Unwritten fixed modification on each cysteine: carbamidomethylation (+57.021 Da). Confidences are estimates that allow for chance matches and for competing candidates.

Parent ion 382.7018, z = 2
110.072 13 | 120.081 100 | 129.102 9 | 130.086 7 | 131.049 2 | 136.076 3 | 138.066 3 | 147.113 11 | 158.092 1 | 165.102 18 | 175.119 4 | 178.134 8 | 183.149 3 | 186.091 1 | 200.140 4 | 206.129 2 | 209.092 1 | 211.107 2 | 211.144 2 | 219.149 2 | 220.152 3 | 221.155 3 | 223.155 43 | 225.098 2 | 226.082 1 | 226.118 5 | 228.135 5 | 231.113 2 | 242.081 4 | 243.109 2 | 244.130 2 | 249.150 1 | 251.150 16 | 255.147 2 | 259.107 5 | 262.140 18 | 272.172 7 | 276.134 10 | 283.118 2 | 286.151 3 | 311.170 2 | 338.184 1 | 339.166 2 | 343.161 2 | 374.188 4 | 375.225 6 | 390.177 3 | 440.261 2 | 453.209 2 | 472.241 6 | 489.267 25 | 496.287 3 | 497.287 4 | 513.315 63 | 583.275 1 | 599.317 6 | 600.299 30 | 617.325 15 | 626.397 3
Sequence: FQNLDK
Confidence: 50%
Runners-up: FQNIDK, 50%
I/L variants: identical fragment masses.
Precursor neutral mass: 763.389 Da
Peaks accounted for under the best match:
110.072 13 ? | 120.081 100 immonium F | 129.102 9 y1-H2O | 130.086 7 y1-NH3 | 131.049 2 ? | 136.076 3 ? | 138.066 3 ? | 147.113 11 y1 | 158.092 1 ? | 165.102 18 ? | 175.119 4 ? | 178.134 8 ? | 183.149 3 ? | 186.091 1 ? | 200.140 4 internal NL-CO | 206.129 2 ? | 209.092 1 ? | 211.107 2 ? | 211.144 2 ? | 219.149 2 ? | 220.152 3 ? | 221.155 3 ? | 223.155 43 ? | 225.098 2 ? | 226.082 1 ? | 226.118 5 ? | 228.135 5 internal NL | 231.113 2 ? | 242.081 4 ? | 243.109 2 internal QN | 244.130 2 y2-H2O | 249.150 1 ? | 251.150 16 ? | 255.147 2 ? | 259.107 5 b2-NH3 | 262.140 18 y2 | 272.172 7 ? | 276.134 10 b2 | 283.118 2 ? | 286.151 3 ? | 311.170 2 ? | 338.184 1 ? | 339.166 2 ? | 343.161 2 internal NLD | 374.188 4 prec-NH3^2 | 375.225 6 y3 | 390.177 3 b3 | 440.261 2 ? | 453.209 2 ? | 472.241 6 y4-NH3 | 489.267 25 y4 | 496.287 3 ? | 497.287 4 ? | 513.315 63 ? | 583.275 1 ? | 599.317 6 y5-H2O | 600.299 30 y5-NH3 | 617.325 15 y5 | 626.397 3 ?

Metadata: organism=Homo sapiens. The sample was digested using trypsin. Frag. method: HCD.